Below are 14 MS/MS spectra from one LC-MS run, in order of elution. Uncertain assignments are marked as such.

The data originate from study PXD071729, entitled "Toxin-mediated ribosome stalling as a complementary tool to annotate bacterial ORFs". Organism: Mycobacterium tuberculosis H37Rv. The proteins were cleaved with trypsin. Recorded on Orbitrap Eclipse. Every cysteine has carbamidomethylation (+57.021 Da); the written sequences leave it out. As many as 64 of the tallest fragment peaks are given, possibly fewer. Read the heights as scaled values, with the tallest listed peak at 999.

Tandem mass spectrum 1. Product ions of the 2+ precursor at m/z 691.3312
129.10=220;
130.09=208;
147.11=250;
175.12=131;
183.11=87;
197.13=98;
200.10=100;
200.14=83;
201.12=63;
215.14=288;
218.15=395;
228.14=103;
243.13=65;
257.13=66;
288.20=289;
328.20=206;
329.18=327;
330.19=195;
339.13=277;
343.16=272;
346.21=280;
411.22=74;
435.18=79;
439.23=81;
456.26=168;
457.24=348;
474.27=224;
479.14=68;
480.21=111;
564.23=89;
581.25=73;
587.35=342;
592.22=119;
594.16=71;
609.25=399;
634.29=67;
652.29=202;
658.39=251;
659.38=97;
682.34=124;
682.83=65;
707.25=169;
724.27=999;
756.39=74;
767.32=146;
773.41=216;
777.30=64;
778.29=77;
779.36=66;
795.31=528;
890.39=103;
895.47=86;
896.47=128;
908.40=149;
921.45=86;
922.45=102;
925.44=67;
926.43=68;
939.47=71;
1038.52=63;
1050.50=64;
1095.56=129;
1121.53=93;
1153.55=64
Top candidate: LNDLEDALQQAK with an aluminium ion in place of three protons (+23.958 Da) (unlocalised)
Estimated confidence: 0.90
Observed mass: 1380.648 Da
Peak annotations: {"y1-18": 129.10, "y1-17": 130.09, "y1": 147.11, "internal QA": 200.10, "a2": 200.14, "y2-17": 201.12, "internal LE-28": 215.14, "y2": 218.15, "b2": 228.14, "internal LE": 243.13, "internal QQ": 257.13, "y3-18": 328.20, "y3-17": 329.18, "a3": 339.13, "y3": 346.21, "y4-18": 456.26, "y4-17": 457.24, "y4": 474.27, "b4": 480.21, "a5": 581.25, "y5": 587.35, "b5-17": 592.22, "b5": 609.25, "y6": 658.39, "b6-17": 707.25, "b6": 724.27, "y7-17": 756.39, "a7": 767.32, "y7": 773.41, "b7-18": 777.30, "b7-17": 778.29, "b7": 795.31, "b8-18": 890.39, "b8": 908.40}

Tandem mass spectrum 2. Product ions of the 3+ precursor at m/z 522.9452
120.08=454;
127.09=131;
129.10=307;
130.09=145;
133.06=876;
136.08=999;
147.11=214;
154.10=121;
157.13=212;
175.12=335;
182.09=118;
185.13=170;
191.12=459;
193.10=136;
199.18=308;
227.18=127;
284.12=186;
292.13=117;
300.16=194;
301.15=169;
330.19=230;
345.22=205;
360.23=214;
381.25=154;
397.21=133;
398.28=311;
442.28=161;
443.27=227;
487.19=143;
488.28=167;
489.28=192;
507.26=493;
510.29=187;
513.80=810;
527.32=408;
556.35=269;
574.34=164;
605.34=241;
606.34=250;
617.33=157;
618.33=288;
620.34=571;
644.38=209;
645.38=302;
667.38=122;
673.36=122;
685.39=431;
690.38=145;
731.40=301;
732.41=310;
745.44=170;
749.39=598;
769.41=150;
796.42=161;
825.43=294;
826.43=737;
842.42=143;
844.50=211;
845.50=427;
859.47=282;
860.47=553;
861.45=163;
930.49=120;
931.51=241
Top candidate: LLK(carb)EYQELM(ox)NVK
Estimated confidence: 0.85
PTMs: carbamylation on K3 and oxidation on M9
Chemical formula: C69H115N17O22S
Calculated monoisotopic mass: 1565.8123 Da
Precursor mass error: +0.9 ppm
Observed mass: 1565.814 Da
Peak annotations: {"y1-18": 129.10, "y1-17": 130.09, "imm(Y)": 136.08, "y1": 147.11, "a2": 199.18, "b2": 227.18, "y3": 360.23, "b3-17": 381.25, "b3": 398.28, "y4": 507.26, "b4-17": 510.29, "b4": 527.32, "y5-64": 556.35, "y5": 620.34, "b5-17": 673.36, "y6-64": 685.39, "b5": 690.38, "y6": 749.39}

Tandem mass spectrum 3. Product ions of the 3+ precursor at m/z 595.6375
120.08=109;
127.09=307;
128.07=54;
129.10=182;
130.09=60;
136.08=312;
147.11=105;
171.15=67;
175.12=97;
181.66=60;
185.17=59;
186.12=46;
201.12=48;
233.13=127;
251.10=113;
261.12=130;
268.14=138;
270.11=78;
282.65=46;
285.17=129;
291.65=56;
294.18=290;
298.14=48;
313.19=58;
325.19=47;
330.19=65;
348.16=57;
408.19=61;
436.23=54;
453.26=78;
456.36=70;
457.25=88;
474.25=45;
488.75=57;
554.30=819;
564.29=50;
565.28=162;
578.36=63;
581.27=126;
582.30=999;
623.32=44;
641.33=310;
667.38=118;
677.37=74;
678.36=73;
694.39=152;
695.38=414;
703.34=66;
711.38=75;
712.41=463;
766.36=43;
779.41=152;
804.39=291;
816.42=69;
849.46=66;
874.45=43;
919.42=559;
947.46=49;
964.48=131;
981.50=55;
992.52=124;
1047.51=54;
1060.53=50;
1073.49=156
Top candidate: QRPAEIK(carb)DYSPYFK
Estimated confidence: 0.90
PTMs: carbamylation on K7
Chemical formula: C82H121N21O24
Calculated monoisotopic mass: 1783.8893 Da
Precursor mass error: +0.7 ppm
Observed mass: 1783.891 Da
Peak annotations: {"imm(F)": 120.08, "y1-18": 129.10, "y1-17": 130.09, "imm(Y)": 136.08, "y1": 147.11, "internal PY-28": 233.13, "internal YS": 251.10, "internal PY": 261.12, "b2-17": 268.14, "b5-18^2": 282.65, "b2": 285.17, "b5^2": 291.65, "y2": 294.18, "internal PAE": 298.14, "internal YSP": 348.16, "internal PYF": 408.19, "b4-17": 436.23, "b4": 453.26, "y3": 457.25, "y4": 554.30, "b5-18": 564.29, "b5-17": 565.28, "b5": 582.30, "y5-18": 623.32, "y5": 641.33, "b6-18": 677.37, "b6-17": 678.36, "b6": 695.38, "y6": 804.39, "b7-17": 849.46, "y7": 919.42, "b8-17": 964.48, "y8-17": 1073.49}

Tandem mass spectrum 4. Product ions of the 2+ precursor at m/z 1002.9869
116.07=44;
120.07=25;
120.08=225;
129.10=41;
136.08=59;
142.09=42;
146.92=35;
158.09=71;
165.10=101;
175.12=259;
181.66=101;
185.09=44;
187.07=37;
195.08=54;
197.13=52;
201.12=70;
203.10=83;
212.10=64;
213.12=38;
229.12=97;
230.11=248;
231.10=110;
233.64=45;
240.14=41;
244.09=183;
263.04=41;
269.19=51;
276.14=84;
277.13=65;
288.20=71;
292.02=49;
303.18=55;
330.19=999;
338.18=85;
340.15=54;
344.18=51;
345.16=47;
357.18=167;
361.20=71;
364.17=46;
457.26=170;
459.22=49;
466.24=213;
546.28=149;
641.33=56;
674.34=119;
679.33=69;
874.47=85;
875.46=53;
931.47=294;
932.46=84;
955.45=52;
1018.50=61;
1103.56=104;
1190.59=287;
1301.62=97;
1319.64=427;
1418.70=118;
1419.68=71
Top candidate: TQIDQ(deam)VESTAGSLQGQWR
Estimated confidence: 0.45
Other contenders: TQ(deam)IDQVESTAGSLQGQWR - 0.35; TQIDQVESTAGSLQGQWR at M+1 - 0.05
Observed mass: 2003.959 Da
Peak annotations, taking the likeliest candidate: {"y1-17": 158.09, "y1": 175.12, "b2-18": 212.10, "b2": 230.11, "y2-17": 344.18, "internal QID": 357.18, "y2": 361.20, "y4": 546.28, "y5": 674.34, "y8": 931.47, "y10": 1103.56, "y11": 1190.59, "y12-18": 1301.62, "y12": 1319.64, "y13": 1418.70}

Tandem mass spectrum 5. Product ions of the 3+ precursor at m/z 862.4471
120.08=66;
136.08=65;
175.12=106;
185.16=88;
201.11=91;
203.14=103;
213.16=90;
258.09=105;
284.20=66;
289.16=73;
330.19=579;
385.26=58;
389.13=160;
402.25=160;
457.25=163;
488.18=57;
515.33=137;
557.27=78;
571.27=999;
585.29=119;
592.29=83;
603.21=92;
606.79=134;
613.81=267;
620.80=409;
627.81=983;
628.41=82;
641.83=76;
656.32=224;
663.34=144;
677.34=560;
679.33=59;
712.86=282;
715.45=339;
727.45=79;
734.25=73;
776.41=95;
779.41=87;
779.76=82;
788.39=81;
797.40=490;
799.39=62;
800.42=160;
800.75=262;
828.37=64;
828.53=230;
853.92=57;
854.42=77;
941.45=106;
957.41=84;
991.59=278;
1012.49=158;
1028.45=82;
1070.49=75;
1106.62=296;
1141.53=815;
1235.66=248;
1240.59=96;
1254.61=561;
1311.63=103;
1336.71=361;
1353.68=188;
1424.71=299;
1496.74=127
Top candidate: unidentified
Observed mass: 2584.319 Da

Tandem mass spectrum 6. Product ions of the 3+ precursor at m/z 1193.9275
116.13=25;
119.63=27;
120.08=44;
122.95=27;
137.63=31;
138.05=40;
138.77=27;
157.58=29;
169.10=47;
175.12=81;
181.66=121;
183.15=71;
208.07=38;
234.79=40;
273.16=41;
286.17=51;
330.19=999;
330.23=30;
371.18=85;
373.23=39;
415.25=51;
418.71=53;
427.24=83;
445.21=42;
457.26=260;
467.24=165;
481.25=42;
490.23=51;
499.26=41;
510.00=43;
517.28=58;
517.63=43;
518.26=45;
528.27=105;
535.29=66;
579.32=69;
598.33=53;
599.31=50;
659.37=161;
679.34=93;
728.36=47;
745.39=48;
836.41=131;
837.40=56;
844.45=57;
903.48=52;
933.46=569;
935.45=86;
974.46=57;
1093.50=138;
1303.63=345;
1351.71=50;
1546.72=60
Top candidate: VLNDGVFVGSSVAPTTIDIFNEPICPPCGSFIR at M+1
Estimated confidence: 0.90
PTMs: only the fixed ones
Chemical formula: C160H248N40O49S2
Calculated monoisotopic mass: 3577.7585 Da
Observed mass: 3578.761 Da (M+1 peak)
Peak annotations: {"imm(F)": 120.08, "y1": 175.12, "internal PIC": 371.18, "y7^2": 418.71, "y8^2": 467.24, "internal DIFN": 490.23, "internal PTTID": 528.27, "y5": 579.32, "b6": 598.33, "b7-17": 728.36, "b7": 745.39, "y7": 836.41, "b8": 844.45, "y8": 933.46, "y9": 1093.50, "y11": 1303.63, "y13": 1546.72}

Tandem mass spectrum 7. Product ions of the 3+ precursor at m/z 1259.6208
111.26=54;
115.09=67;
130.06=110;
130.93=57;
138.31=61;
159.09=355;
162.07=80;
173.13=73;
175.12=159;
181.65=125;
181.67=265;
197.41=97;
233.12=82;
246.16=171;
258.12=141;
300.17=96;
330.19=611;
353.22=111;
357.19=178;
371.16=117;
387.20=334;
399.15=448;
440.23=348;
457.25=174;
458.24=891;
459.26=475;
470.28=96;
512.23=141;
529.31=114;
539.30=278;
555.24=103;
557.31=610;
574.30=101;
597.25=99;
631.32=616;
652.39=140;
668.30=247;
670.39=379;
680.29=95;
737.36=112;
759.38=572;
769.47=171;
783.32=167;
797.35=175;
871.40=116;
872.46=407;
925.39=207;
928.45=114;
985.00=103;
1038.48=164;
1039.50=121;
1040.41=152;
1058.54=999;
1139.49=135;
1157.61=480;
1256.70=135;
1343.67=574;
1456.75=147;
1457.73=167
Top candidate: SLWAVIVDPDTGPEAGAELPDGEIGEVWLQGDNVAR at M+1
Estimated confidence: 0.90
PTMs: none
Chemical formula: C167H255N43O57
Calculated monoisotopic mass: 3774.8377 Da
Observed mass: 3775.841 Da (M+1 peak)
Peak annotations: {"imm(W)": 159.09, "a2": 173.13, "y1": 175.12, "y2": 246.16, "internal WA": 258.12, "internal LW": 300.17, "internal PDTG": 371.16, "b3": 387.20, "internal PDGE": 399.15, "b4-18": 440.23, "b4": 458.24, "internal LWAV": 470.28, "internal PDGEI": 512.23, "a5": 529.31, "b5-18": 539.30, "internal PEAGAE": 555.24, "b5": 557.31, "y5": 574.30, "internal PDTGPE": 597.25, "y6": 631.32, "b6-18": 652.39, "b6": 670.39, "y7": 759.38, "y8": 872.46, "y9": 1058.54, "y10": 1157.61, "y12": 1343.67, "y13": 1456.75}

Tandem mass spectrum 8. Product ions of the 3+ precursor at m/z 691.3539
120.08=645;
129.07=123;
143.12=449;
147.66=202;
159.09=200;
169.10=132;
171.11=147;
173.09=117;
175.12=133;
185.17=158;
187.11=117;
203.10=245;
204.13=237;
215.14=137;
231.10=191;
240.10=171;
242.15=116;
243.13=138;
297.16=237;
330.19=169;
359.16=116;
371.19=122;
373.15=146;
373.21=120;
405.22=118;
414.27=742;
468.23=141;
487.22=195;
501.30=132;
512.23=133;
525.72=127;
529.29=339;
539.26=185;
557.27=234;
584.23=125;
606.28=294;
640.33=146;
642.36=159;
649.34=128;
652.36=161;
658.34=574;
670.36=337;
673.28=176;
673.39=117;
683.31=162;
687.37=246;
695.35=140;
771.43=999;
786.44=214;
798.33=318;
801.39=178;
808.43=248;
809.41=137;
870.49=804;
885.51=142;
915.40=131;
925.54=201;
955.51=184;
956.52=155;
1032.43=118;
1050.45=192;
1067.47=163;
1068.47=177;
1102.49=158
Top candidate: EGWLALMADDVVIEDPIGK at M+1
Estimated confidence: 0.99
PTMs: none
Chemical formula: C93H147N21O30S
Calculated monoisotopic mass: 2070.0343 Da
Observed mass: 2071.040 Da (M+1 peak)
Peak annotations: {"internal IG-28": 143.12, "imm(W)": 159.09, "internal IG": 171.11, "y2-17": 187.11, "y2": 204.13, "internal IE-28": 215.14, "internal IE": 243.13, "b3": 373.15, "y4": 414.27, "b4-18": 468.23, "b5-18": 539.26, "b5": 557.27, "y6-18": 640.33, "a6": 642.36, "b6-18": 652.36, "y6": 658.34, "b6": 670.36, "y7": 771.43, "b7": 801.39, "y8": 870.49, "b10": 1102.49}

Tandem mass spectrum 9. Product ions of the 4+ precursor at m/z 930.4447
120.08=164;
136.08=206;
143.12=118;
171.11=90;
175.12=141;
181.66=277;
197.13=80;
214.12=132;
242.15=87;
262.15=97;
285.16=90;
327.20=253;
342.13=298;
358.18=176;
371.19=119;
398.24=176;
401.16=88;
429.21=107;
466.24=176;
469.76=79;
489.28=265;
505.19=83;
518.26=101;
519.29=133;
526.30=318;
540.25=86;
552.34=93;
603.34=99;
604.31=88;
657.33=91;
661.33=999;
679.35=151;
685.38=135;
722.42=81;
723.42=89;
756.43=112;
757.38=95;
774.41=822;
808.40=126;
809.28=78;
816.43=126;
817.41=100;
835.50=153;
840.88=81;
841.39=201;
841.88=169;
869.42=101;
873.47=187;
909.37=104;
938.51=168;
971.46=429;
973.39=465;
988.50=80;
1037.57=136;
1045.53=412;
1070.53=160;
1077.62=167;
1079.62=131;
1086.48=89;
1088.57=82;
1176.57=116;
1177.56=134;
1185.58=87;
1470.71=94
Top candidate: AVEAFLNALQNEDFDTVDAALGDDLVYENVGFSR at M+1
Estimated confidence: 0.85
PTMs: none
Chemical formula: C164H245N41O58
Calculated monoisotopic mass: 3716.7482 Da
Observed mass: 3717.750 Da (M+1 peak)
Peak annotations: {"imm(F)": 120.08, "imm(Y)": 136.08, "a2": 143.12, "b2": 171.11, "y1": 175.12, "internal ALG": 242.15, "y2": 262.15, "b4": 371.19, "y4": 466.24, "b5": 518.26, "y6": 679.35, "y7": 808.40, "b8": 816.43, "y8": 971.46, "y9": 1070.53, "y13": 1470.71}

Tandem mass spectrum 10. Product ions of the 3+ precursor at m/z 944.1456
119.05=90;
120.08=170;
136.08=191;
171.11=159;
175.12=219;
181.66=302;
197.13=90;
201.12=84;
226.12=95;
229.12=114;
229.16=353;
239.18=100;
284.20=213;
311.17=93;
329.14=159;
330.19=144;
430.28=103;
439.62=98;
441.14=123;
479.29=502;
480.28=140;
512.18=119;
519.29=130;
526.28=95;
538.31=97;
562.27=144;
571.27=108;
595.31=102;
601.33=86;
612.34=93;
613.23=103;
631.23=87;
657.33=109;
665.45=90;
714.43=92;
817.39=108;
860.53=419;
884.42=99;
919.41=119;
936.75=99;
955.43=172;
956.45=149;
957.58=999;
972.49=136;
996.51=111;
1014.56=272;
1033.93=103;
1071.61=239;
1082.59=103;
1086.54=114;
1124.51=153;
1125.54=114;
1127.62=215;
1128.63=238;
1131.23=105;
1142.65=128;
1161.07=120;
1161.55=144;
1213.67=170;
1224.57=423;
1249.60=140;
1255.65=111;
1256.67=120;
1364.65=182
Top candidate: SPVELDDAGAVSLLVNYNTMYFALAR at M+1
Estimated confidence: 0.85
PTMs: none
Chemical formula: C127H197N31O40S
Calculated monoisotopic mass: 2828.4055 Da
Observed mass: 2829.415 Da (M+1 peak)
Peak annotations: {"imm(F)": 120.08, "imm(Y)": 136.08, "y1": 175.12, "y4": 430.28, "b5": 526.28, "b10": 955.43, "y8": 972.49, "y9": 1086.54, "y10": 1249.60}

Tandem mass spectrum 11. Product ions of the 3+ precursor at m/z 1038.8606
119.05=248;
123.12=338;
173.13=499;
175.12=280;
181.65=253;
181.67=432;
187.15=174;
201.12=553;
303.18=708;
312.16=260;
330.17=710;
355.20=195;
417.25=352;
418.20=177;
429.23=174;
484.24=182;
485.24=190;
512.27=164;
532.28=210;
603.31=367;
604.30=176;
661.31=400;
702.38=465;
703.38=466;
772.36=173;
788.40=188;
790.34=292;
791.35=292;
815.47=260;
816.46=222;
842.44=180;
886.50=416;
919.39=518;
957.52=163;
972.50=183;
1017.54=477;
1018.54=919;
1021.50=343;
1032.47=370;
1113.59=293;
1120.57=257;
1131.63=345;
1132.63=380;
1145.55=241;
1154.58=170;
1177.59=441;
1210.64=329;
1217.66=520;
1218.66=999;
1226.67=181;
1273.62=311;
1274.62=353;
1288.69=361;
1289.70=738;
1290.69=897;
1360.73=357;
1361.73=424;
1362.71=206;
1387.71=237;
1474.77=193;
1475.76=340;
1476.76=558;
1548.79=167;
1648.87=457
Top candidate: TLAMSAIVGGALGEEAGAQIQLLEEGWDQR at M+1
Estimated confidence: 0.90
PTMs: none
Chemical formula: C134H217N37O46S
Calculated monoisotopic mass: 3112.5499 Da
Observed mass: 3113.560 Da (M+1 peak)
Peak annotations: {"y1": 175.12, "a2": 187.15, "y2": 303.18, "y3": 418.20, "y5": 661.31, "y6": 790.34, "y6 iso1": 791.35, "y7": 919.39, "y8": 1032.47, "y9": 1145.55, "y10": 1273.62, "y10 iso1": 1274.62}

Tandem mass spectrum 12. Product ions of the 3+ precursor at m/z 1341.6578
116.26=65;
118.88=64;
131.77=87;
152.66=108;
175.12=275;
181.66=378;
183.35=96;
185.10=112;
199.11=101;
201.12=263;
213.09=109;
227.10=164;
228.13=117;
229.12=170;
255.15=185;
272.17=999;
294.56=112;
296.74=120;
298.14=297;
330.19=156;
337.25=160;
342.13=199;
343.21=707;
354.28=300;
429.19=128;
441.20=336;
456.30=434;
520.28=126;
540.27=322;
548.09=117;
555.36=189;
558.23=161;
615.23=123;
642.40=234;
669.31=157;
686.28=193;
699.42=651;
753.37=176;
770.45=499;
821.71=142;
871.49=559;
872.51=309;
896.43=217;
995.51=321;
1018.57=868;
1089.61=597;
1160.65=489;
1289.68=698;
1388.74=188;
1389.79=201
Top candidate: DLLNPDEVVVGGQAFTEYPEAMEQVEAAFTAGSVLAPR at M+2
Estimated confidence: 0.90
PTMs: none
Chemical formula: C178H274N44O60S
Calculated monoisotopic mass: 4019.9463 Da
Observed mass: 4021.952 Da (M+2 peak)
Peak annotations: {"y1": 175.12, "internal PE-28": 199.11, "a2": 201.12, "internal PD": 213.09, "internal PE": 227.10, "internal LN": 228.13, "b2": 229.12, "y2-17": 255.15, "y2": 272.17, "internal PEA": 298.14, "internal PDE": 342.13, "y3": 343.21, "internal PDEV": 441.20, "y4": 456.30, "internal PDEVV": 540.27, "y5": 555.36, "internal PEAME": 558.23, "y6": 642.40, "internal PEAMEQ": 686.28, "y7": 699.42, "y8": 770.45, "y9": 871.49, "b8": 896.43, "b9": 995.51, "y10": 1018.57, "y11": 1089.61, "y12": 1160.65, "y13": 1289.68}

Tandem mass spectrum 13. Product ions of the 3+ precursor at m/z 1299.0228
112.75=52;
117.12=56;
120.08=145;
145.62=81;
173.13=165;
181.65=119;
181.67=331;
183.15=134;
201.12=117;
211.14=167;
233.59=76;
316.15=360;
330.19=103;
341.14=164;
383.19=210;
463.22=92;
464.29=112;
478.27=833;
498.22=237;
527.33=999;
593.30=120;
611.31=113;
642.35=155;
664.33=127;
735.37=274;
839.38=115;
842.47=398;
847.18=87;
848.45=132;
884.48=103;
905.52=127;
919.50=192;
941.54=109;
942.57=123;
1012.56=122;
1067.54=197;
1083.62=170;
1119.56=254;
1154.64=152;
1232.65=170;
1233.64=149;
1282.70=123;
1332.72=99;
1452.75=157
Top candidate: LGEPGPVLAALAAGDPDQLAPLLGNEMQAAAVSLDPALAR at M+2
Estimated confidence: 0.85
PTMs: none
Chemical formula: C171H282N46O55S
Calculated monoisotopic mass: 3892.0404 Da
Observed mass: 3894.047 Da (M+2 peak)
Peak annotations: {"internal SLD": 316.15, "internal PDQ": 341.14, "internal PGPVL": 464.29, "y5": 527.33, "y6": 642.35, "y8": 842.47, "b10": 905.52, "y9": 941.54, "y10": 1012.56, "y11": 1083.62, "y12": 1154.64, "y24^2": 1232.65, "y13": 1282.70, "b15": 1332.72}

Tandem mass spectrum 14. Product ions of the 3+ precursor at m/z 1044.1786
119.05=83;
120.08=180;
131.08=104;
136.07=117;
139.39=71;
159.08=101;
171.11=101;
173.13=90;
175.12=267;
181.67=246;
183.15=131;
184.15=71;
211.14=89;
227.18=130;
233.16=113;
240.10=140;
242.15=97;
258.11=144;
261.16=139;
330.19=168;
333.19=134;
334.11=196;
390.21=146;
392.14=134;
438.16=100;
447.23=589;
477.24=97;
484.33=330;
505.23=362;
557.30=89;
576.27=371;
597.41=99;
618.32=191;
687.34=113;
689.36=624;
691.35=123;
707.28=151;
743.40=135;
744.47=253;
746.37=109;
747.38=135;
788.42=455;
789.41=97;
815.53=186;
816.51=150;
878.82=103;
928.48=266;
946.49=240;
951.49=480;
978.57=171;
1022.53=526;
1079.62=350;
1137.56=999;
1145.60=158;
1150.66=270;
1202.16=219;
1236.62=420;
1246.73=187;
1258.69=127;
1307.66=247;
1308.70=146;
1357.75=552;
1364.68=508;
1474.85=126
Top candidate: LFEDIQTVGEMLM(ox)ELGAVDAYVLEGGSAR at M+1
Estimated confidence: 0.55
Other contenders: LFEDIQTVGEM(ox)LMELGAVDAYVLEGGSAR at M+1 - 0.45
Observed mass: 3129.514 Da (M+1 peak)
Peak annotations, taking the likeliest candidate: {"imm(F)": 120.08, "internal SA-28": 131.08, "imm(Y)": 136.07, "internal SA": 159.08, "internal LG": 171.11, "y1": 175.12, "a2": 233.16, "internal IQ": 242.15, "b2": 261.16, "y3": 333.19, "b3": 390.21, "internal FED": 392.14, "y5": 447.23, "b4": 505.23, "y6": 576.27, "b5": 618.32, "y7": 689.36, "b6": 746.37, "b6 iso1": 747.38, "y8": 788.42, "b8-18": 928.48, "b8": 946.49, "y9": 951.49, "y10": 1022.53, "y11": 1137.56, "y12": 1236.62, "y13": 1307.66, "y14": 1364.68}